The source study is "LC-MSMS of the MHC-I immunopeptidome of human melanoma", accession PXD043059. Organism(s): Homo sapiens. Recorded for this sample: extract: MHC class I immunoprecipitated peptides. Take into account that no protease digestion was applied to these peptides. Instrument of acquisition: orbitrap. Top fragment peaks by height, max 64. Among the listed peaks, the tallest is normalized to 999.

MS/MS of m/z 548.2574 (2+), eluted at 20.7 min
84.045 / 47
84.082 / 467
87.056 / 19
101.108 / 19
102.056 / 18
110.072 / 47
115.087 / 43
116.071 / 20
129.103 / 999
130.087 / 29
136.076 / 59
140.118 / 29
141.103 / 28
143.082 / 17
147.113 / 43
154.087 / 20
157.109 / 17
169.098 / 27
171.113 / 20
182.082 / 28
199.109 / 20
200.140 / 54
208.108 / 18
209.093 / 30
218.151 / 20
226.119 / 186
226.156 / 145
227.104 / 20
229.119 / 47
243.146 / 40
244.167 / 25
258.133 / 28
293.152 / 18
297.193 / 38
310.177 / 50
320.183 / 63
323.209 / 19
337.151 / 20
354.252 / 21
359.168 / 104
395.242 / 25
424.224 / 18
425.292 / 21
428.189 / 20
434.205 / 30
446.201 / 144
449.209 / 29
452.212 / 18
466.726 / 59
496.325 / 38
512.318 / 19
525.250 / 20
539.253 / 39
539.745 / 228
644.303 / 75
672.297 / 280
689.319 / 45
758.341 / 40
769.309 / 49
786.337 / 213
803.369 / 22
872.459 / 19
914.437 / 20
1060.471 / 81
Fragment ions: y1+ (182.082), y2+ (310.177), y3+ (424.224), b3+ (359.168), b4+ (446.201), b6+ (672.297), b7+ (786.337), b8+ (914.437), y2-NH3+ (293.152), b4-H2O+ (428.189), b7-NH3+ (769.309), b8-NH3++ (449.209), a6+ (644.303), a7+ (758.341), precursor-H2O++ (539.253), precursor-NH3++ (539.745), imm E-H2O (84.045), imm K-NH3 (84.082), imm N (87.056), imm K (101.108), imm E (102.056), imm Y (136.076)
Call: RSDSPENKY
Conf.: high, 99%
Not ruled out: none in contention
Mods: none; Theoretical neutral mass: 1094.4993 Da; Precursor mass error: +0.9 ppm; Cleavages seen: 5 of 8; Source protein: WW domain-containing adapter protein with coiled-coil (WAC, Q9BTA9); Protein positions: 61-69; Species: Homo sapiens; Observed mass: 1094.500 Da; Residues the ladder does not order: R1-D3, P5-E6